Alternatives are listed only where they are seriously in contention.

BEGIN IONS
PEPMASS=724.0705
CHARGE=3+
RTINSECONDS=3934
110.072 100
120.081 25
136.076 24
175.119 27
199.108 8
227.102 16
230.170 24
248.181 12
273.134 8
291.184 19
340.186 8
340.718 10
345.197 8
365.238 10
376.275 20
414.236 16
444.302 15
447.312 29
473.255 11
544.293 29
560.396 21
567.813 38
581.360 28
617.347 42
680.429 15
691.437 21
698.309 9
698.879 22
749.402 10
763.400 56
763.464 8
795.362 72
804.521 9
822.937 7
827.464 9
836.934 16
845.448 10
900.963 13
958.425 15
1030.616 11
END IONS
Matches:
1. [TMT6plex]-TIHVM[Oxidation]PDTPEIMLAK[TMT6plex]: 99%
Modified residues: a TMT 6/10/11-plex tag on the N-terminus, oxidation on M5 and a TMT 6/10/11-plex tag on K15
Molecular formula: C91[13C]8H166N20[15N]2O27S2
Calculated mass: 2169.1943 Da
Error: -2.1 ppm
Share of listed intensity explained: 43%
Observed mass: 2169.190 Da
Marked peaks: 110.072 [immonium H], 230.170 [whole tag], 291.184 [b3++], 340.186 [internal PEI], 340.718 [b4++], 376.275 [y1+], 414.236 [b5++], 444.302 [b2+], 447.312 [y2+], 560.396 [y3+], 581.360 [b3+], 680.429 [b4+], 691.437 [y4+], 763.464 [b5-CH4SO+], 804.521 [y5+], 827.464 [b5+], 1030.616 [y7+]

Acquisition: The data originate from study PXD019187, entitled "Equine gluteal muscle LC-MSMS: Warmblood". Source species: Equus caballus. Conditions of this sample: strain: Warmblood; material: gluteus medius muscle; mixed groups: myofibrillar myopathy and control horses in one TMT10 set; extract: RIPA buffer protein extract, tryptic peptides. The peptides come from proteins digested with trypsin. Instrument of acquisition: Q Exactive HF.